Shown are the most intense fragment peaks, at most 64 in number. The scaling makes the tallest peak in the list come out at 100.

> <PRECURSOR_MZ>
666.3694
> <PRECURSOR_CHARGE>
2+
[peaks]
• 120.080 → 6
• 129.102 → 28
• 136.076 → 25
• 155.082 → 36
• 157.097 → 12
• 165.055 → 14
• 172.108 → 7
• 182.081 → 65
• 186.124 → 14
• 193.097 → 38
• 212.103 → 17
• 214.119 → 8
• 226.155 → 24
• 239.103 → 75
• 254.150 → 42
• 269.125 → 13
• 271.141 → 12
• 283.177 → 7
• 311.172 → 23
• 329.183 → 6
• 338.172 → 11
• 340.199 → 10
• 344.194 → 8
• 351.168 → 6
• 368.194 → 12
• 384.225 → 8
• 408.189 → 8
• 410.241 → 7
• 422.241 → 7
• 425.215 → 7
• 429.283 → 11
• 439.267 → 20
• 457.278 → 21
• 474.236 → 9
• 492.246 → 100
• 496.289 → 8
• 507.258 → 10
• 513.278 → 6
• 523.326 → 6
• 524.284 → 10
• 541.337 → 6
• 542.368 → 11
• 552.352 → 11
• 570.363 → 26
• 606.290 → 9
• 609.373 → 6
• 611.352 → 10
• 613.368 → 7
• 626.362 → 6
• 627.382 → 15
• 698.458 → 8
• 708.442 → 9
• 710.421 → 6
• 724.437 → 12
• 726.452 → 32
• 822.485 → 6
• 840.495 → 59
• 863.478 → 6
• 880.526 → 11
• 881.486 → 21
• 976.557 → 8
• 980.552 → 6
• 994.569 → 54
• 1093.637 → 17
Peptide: GKGTIIGVNPGVGY [99%]
Modified residues: none | Chemical formula: C60H98N16O18 | Calculated mass: 1330.7245 Da | Error: -0.2 ppm | Bonds covered: 10 of 13
Peak assignments: 129.102: int. GV-CO; 136.076: imm. Y; 155.082: int. PG; 157.097: int. GV; 182.081: y(1); 186.124: b(2); 212.103: int. NP; 214.119: int. VN; 239.103: y(2); 254.150: int. PGV; 269.125: int. NPG; 271.141: int. GVN; 311.172: int. VNP; 338.172: y(3); 344.194: b(4); 368.194: int. GVNP; 384.225: int. IGVN; 429.283: a(5); 439.267: b(5)-H2O; 457.278: b(5); 492.246: y(5); 542.368: a(6); 552.352: b(6)-H2O; 570.363: b(6); 606.290: y(6); 609.373: b(7)-H2O; 627.382: b(7); 698.458: a(8); 708.442: b(8)-H2O; 726.452: b(8); 822.485: b(9)-H2O; 840.495: b(9); 976.557: b(11)-H2O; 994.569: b(11); 1093.637: b(12)

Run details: The sample is from Caenorhabditis elegans. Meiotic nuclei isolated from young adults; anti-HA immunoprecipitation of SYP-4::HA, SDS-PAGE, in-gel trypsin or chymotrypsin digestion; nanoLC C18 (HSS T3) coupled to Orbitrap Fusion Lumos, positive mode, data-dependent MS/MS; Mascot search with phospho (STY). The proteins had been digested by chymotrypsin.